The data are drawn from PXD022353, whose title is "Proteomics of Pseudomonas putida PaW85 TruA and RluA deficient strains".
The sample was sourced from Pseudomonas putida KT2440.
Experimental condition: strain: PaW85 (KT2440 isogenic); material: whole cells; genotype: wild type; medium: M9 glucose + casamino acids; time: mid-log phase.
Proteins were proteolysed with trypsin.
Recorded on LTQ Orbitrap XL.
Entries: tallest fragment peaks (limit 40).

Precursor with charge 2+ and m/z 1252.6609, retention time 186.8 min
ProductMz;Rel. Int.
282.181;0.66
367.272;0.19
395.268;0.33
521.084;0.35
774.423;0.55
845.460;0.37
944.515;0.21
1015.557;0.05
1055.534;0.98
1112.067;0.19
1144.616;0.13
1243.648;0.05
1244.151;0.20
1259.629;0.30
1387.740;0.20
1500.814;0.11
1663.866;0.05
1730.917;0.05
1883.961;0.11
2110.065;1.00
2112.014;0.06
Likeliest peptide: APLLPEGYYLKDEAVAPAFNAVR
ID confidence: 99%
PTMs: none
Formula: C117H178N28O33
Monoisotopic mass: 2503.3111 Da
Backbone bonds with an ion: 12 of 22
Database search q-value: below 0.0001
Taxon: Pseudomonas putida
Fragment matches: 282.181 (b3), 367.272 (a4), 395.268 (b4), 774.423 (y7), 845.460 (y8), 944.515 (y9), 1015.557 (y10), 1055.534 (y19^2), 1112.067 (y20^2), 1144.616 (y11), 1243.648 (precursor-18^2), 1244.151 (precursor-17^2), 1259.629 (y12), 1387.740 (y13), 1500.814 (y14), 1663.866 (y15), 1730.917 (b16), 1883.961 (y17), 2110.065 (y19)